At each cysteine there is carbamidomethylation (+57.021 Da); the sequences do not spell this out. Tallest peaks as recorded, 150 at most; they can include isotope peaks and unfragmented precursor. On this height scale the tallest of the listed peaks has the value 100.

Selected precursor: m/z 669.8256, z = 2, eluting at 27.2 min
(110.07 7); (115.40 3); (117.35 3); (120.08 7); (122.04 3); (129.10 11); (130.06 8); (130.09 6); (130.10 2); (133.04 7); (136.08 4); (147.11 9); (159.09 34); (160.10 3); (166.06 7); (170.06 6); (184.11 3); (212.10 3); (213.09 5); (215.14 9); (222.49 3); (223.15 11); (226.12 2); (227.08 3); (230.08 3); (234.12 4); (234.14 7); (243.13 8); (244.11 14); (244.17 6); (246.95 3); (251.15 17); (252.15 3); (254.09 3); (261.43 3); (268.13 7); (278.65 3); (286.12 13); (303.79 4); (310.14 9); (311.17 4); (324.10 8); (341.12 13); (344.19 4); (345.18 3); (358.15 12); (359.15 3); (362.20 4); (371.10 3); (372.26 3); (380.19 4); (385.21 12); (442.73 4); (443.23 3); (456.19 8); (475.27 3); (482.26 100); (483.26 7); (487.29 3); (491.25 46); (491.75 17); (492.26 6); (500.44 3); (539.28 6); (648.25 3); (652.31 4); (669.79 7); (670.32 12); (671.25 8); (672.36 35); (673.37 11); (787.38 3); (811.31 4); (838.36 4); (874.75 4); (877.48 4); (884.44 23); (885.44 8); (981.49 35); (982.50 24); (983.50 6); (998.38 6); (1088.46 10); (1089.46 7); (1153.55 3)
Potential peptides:
  WGNPPDPNVQSK | 0.99
Modifications: none
Mass error: +0.2 ppm
Share of listed intensity explained: 47%
Cleavages seen: 8 of 11
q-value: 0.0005
Protein match: PDZ and LIM domain protein 5-like isoform X1 (LOC116308055, A0A6P8J2Q6)
Protein positions: 226-237
Precursor neutral mass: 1337.637 Da
Termini: one end was not made by the enzyme
Residues whose order the peaks leave open: W1-G2, P7-V9
Fragment matches:
ion	m/z
y(9)²⁺	491.25
y(9)	981.49
y(6)	672.36
imm W	159.09
y(9) M+1	982.50
y(8)	884.44
y(9)²⁺ M+1	491.75
b(2)	244.11
b(3)-NH3	341.12
b(3)	358.15
y(6) M+1	673.37
y(1)-H2O	129.10
y(1)	147.11
int PPD	310.14
y(8) M+1	885.44
y(2)	234.14
y(9) M+2	983.50
y(1)-NH3	130.09
y(9)²⁺ M+2	492.26
y(3)	362.20
y(8)²⁺	442.73
int PNV	311.17
y(3)-H2O	344.19
y(7)	787.38
b(3) M+1	359.15
y(3)-NH3	345.18
y(8)²⁺ M+1	443.23
imm W M+1	160.10
y(1)-H2O M+1	130.10

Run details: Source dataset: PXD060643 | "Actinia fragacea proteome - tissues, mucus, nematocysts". The sample was prepared from Actinia fragacea. Sample details: extract: SDT buffer protein extract, trypsin digest. Cleaved with trypsin. Note that the instrument was Q Exactive HF.